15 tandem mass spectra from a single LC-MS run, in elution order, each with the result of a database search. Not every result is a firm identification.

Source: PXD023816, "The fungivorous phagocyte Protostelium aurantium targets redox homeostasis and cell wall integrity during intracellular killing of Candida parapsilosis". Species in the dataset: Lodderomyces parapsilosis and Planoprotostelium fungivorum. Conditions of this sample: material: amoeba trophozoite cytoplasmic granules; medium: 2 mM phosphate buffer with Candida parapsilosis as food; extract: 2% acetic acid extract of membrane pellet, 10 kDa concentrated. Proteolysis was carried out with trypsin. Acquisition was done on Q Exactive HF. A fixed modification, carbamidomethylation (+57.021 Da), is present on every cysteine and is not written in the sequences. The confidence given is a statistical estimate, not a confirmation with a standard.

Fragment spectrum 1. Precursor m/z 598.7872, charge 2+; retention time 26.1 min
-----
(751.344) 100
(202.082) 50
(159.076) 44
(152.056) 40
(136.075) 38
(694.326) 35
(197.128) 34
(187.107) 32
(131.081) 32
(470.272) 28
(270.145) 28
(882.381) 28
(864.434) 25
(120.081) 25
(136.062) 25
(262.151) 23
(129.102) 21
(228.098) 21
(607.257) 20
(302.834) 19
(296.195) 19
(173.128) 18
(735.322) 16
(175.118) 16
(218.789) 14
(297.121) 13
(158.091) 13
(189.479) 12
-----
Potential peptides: no reliable match

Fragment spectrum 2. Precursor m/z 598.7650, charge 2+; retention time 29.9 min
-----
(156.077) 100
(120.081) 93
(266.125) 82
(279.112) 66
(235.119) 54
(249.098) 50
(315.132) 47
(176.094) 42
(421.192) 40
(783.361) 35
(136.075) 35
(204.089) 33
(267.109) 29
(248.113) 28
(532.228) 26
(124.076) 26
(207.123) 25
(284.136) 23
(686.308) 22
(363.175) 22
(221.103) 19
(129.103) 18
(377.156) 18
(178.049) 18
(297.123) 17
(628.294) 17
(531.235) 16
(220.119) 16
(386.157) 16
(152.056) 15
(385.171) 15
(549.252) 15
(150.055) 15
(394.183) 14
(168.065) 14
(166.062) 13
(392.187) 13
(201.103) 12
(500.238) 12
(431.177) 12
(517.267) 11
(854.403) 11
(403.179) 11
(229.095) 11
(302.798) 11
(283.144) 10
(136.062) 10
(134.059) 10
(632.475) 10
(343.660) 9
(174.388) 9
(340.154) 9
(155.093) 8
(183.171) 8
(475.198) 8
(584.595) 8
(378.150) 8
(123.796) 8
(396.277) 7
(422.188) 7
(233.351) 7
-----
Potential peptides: no peptide assigned

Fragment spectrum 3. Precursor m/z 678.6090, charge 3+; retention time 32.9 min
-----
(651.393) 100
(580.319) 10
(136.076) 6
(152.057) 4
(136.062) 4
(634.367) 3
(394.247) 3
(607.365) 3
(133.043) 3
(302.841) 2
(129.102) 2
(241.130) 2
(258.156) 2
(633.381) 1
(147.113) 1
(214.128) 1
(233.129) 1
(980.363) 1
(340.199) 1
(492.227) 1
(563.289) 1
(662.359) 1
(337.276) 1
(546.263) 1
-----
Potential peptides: no confident match

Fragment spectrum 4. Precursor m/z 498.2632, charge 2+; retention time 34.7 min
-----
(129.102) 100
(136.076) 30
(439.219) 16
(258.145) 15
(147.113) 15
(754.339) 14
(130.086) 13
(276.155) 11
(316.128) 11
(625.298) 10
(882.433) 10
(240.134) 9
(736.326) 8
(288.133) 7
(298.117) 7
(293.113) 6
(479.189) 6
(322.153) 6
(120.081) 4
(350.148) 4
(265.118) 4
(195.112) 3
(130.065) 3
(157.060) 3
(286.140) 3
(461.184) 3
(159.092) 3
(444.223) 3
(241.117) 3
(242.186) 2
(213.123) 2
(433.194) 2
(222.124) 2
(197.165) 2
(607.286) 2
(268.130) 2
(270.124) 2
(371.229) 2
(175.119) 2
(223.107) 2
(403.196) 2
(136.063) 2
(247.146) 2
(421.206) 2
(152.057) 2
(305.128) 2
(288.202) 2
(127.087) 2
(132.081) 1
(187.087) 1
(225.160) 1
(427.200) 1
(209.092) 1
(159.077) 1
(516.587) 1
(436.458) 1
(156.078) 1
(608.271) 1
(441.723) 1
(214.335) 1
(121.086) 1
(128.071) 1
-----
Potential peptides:
#1 IKEWYEK, 98%
Marked peaks:
y1-H2O: 129.102
y1-NH3: 130.086
imm. Y: 136.076
y1: 147.113
imm. W: 159.092
b2-NH3: 225.160
b2: 242.186
y2-H2O: 258.145
int. YE-CO: 265.118
y2: 276.155
int. EW-CO: 288.133
int. YE: 293.113
int. EW-H2O: 298.117
int. EW: 316.128
int. WY-CO: 322.153
int. WY: 350.148
b3: 371.229
y3-H2O: 421.206
y3: 439.219
y6++: 441.723
int. KEW: 444.223
int. EWY-H2O: 461.184
int. EWY: 479.189
y4-H2O: 607.286
y4-NH3: 608.271
y4: 625.298
y5-H2O: 736.326
y5: 754.339
y6: 882.433

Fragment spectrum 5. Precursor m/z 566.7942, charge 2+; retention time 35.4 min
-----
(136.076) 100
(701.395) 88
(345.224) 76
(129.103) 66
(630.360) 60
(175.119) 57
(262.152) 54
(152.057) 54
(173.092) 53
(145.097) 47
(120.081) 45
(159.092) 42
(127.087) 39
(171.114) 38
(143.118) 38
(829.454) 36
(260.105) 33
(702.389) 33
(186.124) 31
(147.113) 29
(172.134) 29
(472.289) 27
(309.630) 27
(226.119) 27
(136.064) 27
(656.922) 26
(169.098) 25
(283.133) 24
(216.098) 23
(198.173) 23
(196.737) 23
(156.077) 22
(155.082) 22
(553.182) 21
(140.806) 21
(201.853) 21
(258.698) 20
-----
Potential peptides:
#1 TAMQAGIDGIR, 95%
Marked peaks:
a2: 145.097
b2-H2O: 155.082
b2: 173.092
y1: 175.119
y3: 345.224
y6: 630.360
y7: 701.395
y8: 829.454

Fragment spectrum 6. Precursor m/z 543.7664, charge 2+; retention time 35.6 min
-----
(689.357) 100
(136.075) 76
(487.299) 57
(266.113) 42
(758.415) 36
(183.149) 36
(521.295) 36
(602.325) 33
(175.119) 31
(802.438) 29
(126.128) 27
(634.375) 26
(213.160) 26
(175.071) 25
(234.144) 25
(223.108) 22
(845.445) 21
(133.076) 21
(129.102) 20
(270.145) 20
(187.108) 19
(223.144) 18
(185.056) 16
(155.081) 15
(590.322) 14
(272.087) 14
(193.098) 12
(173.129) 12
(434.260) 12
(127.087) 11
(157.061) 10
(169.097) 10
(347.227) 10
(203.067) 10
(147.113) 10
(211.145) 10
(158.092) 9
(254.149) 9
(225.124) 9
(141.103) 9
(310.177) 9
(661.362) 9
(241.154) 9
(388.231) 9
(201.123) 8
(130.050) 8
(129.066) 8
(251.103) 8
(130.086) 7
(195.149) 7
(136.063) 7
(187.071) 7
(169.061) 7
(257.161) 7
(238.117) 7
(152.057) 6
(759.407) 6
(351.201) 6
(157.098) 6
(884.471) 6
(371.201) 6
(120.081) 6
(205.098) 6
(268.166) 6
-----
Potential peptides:
#1 DSSYISSLSK, 90%
Marked peaks:
y1-H2O: 129.102
y1-NH3: 130.086
imm. Y: 136.075
y1: 147.113
a2: 175.071
b2-H2O: 185.056
b2: 203.067
y2: 234.144
b3-H2O: 272.087
y3: 347.227
y4: 434.260
y5: 521.295
y6: 634.375
y8: 884.471

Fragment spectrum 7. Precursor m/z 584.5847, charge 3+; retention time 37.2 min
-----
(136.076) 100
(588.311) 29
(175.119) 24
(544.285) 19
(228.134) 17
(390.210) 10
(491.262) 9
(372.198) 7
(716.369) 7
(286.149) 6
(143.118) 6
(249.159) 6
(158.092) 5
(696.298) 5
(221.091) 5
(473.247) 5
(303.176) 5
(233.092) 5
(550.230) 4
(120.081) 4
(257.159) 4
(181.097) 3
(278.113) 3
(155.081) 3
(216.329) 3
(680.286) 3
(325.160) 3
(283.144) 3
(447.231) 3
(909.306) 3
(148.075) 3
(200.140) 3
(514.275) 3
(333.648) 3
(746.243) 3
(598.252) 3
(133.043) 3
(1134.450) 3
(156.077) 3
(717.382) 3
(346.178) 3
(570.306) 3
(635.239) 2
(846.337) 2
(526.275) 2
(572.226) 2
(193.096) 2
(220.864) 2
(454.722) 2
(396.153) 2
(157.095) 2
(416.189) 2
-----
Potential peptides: unassigned

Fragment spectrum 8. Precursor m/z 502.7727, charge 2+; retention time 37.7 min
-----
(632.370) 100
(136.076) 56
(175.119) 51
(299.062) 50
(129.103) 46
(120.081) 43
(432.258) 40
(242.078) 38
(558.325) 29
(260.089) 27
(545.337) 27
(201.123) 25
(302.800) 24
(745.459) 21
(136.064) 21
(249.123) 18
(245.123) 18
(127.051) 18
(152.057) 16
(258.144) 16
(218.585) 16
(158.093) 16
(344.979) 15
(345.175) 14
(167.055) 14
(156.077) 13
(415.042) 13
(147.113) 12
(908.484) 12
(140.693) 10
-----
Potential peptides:
#1 GSDISIGLSR, 95%
Marked peaks:
b2-H2O: 127.051
y1-NH3: 158.093
y1: 175.119
int. IS: 201.123
b3-H2O: 242.078
y2-NH3: 245.123
int. SIG: 258.144
b3: 260.089
y4: 432.258
y5: 545.337
y6: 632.370
y7: 745.459

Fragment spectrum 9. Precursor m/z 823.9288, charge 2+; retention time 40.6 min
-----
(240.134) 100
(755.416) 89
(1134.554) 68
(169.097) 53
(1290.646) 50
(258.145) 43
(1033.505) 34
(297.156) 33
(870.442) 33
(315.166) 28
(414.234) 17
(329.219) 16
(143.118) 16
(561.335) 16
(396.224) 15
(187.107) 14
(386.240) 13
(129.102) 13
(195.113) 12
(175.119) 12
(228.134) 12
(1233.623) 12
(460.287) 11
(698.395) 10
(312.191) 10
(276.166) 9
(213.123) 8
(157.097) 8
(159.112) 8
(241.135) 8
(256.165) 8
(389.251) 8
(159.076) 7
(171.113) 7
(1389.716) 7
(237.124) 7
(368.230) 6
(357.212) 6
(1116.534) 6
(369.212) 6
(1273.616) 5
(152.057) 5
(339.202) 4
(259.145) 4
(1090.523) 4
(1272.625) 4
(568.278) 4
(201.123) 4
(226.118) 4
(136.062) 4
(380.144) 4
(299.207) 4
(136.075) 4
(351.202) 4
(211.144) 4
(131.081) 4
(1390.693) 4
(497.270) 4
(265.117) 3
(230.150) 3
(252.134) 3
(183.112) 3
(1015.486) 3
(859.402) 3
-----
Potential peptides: no peptide assigned

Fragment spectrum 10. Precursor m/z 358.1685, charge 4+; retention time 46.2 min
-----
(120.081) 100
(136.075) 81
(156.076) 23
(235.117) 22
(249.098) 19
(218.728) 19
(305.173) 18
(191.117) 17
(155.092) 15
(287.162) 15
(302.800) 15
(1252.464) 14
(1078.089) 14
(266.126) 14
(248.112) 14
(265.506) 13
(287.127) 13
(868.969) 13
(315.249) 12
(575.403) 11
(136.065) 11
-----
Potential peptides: no reliable match

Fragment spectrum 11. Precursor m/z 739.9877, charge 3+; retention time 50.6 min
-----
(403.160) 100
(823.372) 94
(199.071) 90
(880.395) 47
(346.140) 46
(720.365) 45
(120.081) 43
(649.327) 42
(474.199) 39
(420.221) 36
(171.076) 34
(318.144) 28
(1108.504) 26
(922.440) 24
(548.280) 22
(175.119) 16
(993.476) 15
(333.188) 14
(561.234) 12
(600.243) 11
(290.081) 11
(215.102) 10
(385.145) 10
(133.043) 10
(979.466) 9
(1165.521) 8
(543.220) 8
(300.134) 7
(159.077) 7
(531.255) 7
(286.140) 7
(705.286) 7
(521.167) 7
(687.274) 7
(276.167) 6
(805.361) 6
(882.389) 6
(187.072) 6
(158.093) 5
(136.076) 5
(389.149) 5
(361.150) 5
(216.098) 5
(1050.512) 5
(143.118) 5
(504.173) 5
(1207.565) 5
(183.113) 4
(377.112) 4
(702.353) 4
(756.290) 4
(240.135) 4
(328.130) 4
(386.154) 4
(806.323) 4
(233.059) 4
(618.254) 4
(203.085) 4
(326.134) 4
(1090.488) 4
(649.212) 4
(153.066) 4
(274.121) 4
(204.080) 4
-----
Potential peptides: no reliable match

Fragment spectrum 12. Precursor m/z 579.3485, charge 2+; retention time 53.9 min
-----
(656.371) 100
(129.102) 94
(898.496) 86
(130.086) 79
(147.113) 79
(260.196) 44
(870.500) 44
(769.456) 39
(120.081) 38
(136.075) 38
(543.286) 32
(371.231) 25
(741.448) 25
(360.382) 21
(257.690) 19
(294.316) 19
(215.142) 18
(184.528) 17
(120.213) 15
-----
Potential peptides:
#1 KLDDAVKQIK, 60%
Marked peaks:
y1-H2O: 129.102
y1-NH3: 130.086
y1: 147.113
y2: 260.196
y3-NH3: 371.231
b5: 543.286
a8: 870.500
b8: 898.496

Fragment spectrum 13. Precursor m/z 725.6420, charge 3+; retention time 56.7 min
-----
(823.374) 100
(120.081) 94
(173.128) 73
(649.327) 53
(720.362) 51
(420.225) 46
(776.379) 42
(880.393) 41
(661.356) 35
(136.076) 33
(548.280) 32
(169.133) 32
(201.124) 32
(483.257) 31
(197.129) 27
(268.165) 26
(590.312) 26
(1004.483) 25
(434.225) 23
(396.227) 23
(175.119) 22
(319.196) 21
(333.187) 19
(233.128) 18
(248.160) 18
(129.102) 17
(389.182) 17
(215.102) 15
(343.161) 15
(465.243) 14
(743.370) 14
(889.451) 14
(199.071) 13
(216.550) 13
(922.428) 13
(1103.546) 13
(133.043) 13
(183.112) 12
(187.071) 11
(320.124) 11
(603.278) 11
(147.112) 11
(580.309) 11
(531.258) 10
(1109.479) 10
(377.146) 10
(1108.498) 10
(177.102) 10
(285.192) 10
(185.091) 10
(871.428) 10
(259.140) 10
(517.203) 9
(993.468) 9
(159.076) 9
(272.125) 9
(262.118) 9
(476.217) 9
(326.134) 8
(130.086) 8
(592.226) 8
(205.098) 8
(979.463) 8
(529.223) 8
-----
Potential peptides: unknown

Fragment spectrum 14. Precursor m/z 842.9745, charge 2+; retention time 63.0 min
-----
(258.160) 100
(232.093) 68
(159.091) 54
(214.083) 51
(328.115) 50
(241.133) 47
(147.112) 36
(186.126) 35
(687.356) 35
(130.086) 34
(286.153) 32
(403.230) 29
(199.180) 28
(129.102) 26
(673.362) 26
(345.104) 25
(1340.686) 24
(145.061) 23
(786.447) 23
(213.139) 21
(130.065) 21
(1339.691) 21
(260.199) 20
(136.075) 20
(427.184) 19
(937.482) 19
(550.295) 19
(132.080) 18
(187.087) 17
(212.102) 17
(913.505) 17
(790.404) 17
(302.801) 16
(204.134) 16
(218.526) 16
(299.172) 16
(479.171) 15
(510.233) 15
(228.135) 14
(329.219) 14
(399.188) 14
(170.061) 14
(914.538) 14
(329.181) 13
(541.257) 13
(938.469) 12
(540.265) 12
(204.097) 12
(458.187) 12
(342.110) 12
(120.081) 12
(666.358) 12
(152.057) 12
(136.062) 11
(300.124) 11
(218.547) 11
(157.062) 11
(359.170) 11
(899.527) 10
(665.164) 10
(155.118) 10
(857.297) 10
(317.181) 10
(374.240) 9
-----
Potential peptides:
#1 WVATSLQILNNANLK, 80%
Marked peaks:
y1-H2O: 129.102
y1-NH3: 130.086
y1: 147.112
imm. W: 159.091
a2: 258.160
y2: 260.199
b2: 286.153
int. ANL: 299.172
int. SLQ: 329.181
y3: 374.240
y6: 673.362
y7: 786.447
y8: 899.527
Likely also present: SGSLPDDVLLHFAGAGK/2 at m/z 842.44, with b2 145.061, y2 204.134, b3 232.093, y5 403.230, y6 550.295, y7 687.356, y13 1339.691

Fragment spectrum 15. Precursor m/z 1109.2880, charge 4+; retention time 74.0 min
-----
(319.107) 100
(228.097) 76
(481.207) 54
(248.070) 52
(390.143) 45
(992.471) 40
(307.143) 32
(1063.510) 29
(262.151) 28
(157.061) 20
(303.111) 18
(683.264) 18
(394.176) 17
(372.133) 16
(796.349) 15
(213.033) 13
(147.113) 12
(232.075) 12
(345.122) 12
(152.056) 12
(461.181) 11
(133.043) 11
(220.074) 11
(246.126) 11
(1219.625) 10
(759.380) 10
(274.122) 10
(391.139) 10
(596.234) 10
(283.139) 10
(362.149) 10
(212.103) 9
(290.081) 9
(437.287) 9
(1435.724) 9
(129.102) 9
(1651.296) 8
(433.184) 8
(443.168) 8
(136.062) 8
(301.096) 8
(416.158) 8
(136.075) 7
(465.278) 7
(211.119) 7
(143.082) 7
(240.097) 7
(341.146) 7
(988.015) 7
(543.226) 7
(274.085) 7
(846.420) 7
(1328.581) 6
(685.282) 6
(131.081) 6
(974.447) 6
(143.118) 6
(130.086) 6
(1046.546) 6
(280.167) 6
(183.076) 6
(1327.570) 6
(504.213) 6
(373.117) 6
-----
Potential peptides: unknown